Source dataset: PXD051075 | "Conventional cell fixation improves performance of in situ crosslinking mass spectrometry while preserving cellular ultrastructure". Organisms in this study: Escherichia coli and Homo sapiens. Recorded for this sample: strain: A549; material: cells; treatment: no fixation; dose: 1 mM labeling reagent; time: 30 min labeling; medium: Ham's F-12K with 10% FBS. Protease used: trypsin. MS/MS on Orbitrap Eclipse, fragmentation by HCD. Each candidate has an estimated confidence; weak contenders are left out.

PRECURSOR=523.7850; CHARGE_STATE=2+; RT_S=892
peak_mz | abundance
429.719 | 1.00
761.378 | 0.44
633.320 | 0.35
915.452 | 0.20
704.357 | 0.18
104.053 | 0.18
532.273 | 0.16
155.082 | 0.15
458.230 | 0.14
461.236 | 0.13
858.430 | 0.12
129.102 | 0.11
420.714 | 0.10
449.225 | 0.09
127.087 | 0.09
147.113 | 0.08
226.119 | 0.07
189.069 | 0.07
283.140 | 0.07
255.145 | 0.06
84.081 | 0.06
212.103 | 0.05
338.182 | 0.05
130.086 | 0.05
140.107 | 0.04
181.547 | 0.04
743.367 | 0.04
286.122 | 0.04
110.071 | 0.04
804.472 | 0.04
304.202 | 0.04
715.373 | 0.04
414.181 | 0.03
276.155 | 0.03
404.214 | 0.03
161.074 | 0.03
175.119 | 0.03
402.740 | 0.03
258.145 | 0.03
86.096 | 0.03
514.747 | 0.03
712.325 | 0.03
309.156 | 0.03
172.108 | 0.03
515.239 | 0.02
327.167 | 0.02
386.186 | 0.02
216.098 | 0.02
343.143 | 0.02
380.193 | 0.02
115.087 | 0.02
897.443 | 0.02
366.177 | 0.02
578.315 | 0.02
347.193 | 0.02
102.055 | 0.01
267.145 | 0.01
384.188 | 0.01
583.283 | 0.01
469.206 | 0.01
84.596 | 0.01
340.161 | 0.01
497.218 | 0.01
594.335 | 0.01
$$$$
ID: K(+56.03)FHTVSGSK - 40%
Neutral mass: 1045.555 Da
What each peak is:
- 84.081: imm(K-NH3)
- 110.071: imm(H)
- 129.102: y1-H2O
- 130.086: y1-NH3
- 147.113: y1
- 304.202: a2
- 578.315: y6
- 715.373: y7